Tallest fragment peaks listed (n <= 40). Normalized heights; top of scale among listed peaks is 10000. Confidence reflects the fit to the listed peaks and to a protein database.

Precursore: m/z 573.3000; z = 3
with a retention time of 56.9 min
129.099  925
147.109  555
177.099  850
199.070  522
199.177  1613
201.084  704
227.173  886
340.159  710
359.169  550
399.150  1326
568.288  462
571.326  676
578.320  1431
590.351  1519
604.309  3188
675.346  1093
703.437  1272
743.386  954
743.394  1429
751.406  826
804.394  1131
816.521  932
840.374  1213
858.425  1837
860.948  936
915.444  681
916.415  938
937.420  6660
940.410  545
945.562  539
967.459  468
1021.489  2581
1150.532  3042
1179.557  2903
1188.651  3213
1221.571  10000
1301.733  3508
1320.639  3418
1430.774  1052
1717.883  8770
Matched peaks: y5 (590.351) | y6 +L (703.437) | y7 +L (816.521) | y8 +E (945.562) | y10 +NE (1188.651) | y11 +I (1301.733) | y12 +E (1430.774) | y13²⁺ +A (751.406) | b2-H2O (199.070) | b4-H2O (399.150) | precursor (1717.883)
Hits:
1) ESAEINEELLSDLKK 0.99
PTMs: none
Monoisotopic mass: 1716.8782 Da
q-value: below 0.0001
Neutral mass: 1716.878 Da
Order taken from the database: E1-S2, N6-E7, S11-K15

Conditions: Species of origin: Cuniculiplasma divulgatum. Sample details: strain: S5 (JCM 30642T); material: cells; medium: modified DSMZ medium 88. Digested with trypsin.